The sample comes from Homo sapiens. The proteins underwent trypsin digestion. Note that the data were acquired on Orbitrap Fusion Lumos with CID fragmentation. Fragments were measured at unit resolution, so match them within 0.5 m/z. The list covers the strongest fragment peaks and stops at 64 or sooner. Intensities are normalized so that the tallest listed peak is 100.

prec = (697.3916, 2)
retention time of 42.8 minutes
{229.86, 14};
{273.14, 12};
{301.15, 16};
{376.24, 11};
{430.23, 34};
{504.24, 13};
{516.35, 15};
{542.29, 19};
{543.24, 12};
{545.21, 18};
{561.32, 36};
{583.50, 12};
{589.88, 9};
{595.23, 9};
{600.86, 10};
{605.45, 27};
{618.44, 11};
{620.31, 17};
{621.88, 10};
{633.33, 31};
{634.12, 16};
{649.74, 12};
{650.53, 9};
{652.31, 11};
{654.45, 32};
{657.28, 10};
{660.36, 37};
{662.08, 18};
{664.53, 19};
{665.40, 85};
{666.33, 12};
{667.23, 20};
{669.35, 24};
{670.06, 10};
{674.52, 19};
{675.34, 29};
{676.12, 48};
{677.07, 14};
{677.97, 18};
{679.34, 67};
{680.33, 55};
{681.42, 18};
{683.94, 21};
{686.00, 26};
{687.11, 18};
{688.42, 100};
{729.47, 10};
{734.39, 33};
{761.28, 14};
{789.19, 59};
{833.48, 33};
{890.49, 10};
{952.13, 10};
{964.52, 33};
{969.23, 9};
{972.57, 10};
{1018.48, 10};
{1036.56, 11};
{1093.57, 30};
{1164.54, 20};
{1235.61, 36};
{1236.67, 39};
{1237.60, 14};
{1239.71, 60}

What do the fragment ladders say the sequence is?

Taking the precursor at m/z 697.3916 with its charge of 2+, we get a neutral mass of 1392.769 Da.

Reading from the C-terminal end, the y series starts at water plus a proton (19.018):
y1 376.24: +357.22 = K(+229.16)
y2 504.24: +128.00 = Q
y3 605.45: +101.21 = T
y4 734.39: +128.94 = E
y5 833.48: +99.09 = V
y6 964.52: +131.04 = M
y7 1093.57: +129.05 = E
Remainder from the last y ion to MH+: 300.21 = A with the terminal +229.16

Starting from a proton (1.007), the b series reads from the N-terminus:
b1 301.15: +300.14 = A with the terminal +229.16
b2 430.23: +129.08 = E
b3 561.32: +131.09 = M
b4 660.36: +99.04 = V
b6 890.49: +230.13 = a gap consistent with D + D, or E + T, or M + V
b7 1018.48: +127.99 = Q
Delta (MH+ - H2O - last b): 357.29 = K(+229.16)

Calculated mass 1392.769 Da; matched peptide [TMT6plex]-AEMVETQK[TMT6plex].

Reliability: confident
Peak assignments: {"273.14": "a1+", "301.15": "b1+", "376.24": "y1+", "430.23": "b2+", "504.24": "y2+", "561.32": "b3+", "605.45": "y3+", "660.36": "b4+", "688.42": "p-H2O++", "734.39": "y4+", "833.48": "y5+", "890.49": "b6+", "964.52": "y6+", "1018.48": "b7+", "1093.57": "y7+"}